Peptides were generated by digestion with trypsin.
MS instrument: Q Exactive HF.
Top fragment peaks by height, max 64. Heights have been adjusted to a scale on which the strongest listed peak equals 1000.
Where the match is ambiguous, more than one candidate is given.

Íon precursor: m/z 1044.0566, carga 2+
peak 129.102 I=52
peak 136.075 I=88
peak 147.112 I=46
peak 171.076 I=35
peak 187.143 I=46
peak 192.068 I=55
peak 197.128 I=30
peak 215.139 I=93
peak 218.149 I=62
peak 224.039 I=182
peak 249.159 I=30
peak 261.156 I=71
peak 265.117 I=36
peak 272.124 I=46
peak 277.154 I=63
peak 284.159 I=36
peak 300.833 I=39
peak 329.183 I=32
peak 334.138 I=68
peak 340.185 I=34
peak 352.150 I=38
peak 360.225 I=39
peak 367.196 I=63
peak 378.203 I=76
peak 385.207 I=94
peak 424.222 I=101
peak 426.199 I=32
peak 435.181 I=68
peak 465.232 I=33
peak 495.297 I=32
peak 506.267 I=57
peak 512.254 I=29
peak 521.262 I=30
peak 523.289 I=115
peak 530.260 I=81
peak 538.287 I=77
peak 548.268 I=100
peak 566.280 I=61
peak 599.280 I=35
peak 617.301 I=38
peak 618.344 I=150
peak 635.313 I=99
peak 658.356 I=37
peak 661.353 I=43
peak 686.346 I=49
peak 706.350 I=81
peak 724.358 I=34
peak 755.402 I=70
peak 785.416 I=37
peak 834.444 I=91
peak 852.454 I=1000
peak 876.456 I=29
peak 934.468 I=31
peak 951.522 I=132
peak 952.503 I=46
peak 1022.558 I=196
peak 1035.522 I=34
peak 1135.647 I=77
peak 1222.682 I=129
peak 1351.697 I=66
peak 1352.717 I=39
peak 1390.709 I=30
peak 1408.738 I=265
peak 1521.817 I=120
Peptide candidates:
- LTSTYLGESIAVPHGTIEAK (near certain)
Modifications: none; Chemical formula: C93H151N23O31; Calculated mass: 2086.0946 Da; Matched intensity: 69%; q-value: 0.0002; Measured neutral mass: 2086.099 Da
Peak labels:
| m/z | ion |
|---|---|
| 147.11 | y1+ |
| 218.15 | y2+ |
| 618.34 | y6+ |
| 755.40 | y7+ |
| 852.45 | y8+ |
| 951.52 | y9+ |
| 1022.56 | y10+ |
| 1135.65 | y11+ |
| 1222.68 | y12+ |
| 1408.74 | y14+ |
| 1521.82 | y15+ |
| 215.14 | b2+ |
| 566.28 | b5+ |
| 129.10 | y1-H2O+ |
| 329.18 | y3-H2O+ |
| 834.44 | y8-H2O+ |
| 197.13 | b2-H2O+ |
| 284.16 | b3-H2O+ |
| 385.21 | b4-H2O+ |
| 548.27 | b5-H2O+ |
| 661.35 | b6-H2O+ |
| 187.14 | a2+ |
| 538.29 | a5+ |
| 249.16 | int YL-CO |
| 265.12 | int TY |
| 277.15 | int YL |
| 334.14 | int STY-H2O |
| 352.15 | int STY |
| 378.20 | int TYL |
| 465.23 | int STYL |
| 506.27 | int PHGTI |
| 635.31 | int PHGTIE |
| 136.08 | Y immonium |